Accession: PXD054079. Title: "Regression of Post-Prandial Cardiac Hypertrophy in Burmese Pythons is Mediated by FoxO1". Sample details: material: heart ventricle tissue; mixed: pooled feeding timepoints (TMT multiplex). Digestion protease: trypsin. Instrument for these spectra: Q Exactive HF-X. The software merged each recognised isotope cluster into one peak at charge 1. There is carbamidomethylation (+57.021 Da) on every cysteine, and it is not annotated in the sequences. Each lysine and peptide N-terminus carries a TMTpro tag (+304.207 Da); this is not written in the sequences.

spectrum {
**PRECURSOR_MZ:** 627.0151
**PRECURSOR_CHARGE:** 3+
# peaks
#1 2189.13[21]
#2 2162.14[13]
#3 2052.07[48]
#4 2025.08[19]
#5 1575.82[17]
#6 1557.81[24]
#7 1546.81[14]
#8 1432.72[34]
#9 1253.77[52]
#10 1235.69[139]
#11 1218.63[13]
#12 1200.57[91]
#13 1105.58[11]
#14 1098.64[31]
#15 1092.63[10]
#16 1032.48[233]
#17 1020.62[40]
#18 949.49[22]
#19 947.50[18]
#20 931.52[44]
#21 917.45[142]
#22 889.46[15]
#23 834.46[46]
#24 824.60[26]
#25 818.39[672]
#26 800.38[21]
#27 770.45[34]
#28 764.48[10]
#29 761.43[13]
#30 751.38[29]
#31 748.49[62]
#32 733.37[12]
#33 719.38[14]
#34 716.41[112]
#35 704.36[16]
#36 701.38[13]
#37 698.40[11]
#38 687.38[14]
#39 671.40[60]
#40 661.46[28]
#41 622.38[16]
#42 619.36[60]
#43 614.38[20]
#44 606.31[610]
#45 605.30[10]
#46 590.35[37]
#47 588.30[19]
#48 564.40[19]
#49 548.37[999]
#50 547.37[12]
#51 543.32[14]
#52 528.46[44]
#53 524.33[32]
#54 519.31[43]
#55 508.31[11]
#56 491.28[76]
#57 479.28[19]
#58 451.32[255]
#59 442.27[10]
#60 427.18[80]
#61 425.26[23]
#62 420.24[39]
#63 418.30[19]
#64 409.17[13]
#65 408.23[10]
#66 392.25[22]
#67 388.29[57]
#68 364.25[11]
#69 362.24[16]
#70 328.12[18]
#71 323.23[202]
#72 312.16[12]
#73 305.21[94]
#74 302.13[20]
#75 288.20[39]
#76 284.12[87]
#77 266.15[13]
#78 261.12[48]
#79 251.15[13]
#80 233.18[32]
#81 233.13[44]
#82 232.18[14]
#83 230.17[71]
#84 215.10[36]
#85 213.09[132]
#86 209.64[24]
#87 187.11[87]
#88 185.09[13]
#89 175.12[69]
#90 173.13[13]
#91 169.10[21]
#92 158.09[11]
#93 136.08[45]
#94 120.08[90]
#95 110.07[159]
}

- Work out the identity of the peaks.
  y1 +K = 451.32; y2 +P = 548.37; y3 +L = 661.46; y4 +S = 748.49; b1 +G = 362.24; b2 +E = 491.28; b3 +D = 606.31; b5 +PD = 818.39; b6 +V = 917.45; b7 +D = 1032.48; b3-H2O = 588.30; b5-H2O = 800.38; b9-H2O = 1200.57; a6 = 889.46; int(VS-H2O) = 169.10; int(DP-CO) = 185.09; int(VS) = 187.11; int(DP) = 213.09; int(DV) = 215.10; int(DVS-H2O) = 284.12; int(DVS) = 302.13; int(PDV) = 312.16; int(DPD) = 328.12; int(DPDV) = 427.18; whole tag = 305.21

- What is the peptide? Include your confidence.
  GEDPDVDVSLPK
Chance of being right: 99%
Competing matches: -

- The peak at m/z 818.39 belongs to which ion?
  Peak m/z 818.39 -> b5: the first 5 residues (GEDPD), charge 1+.

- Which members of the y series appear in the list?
  y1, y2, y3 and y4.

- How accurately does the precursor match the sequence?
  We calculate m/z 627.0150, so the error is +0.2 ppm.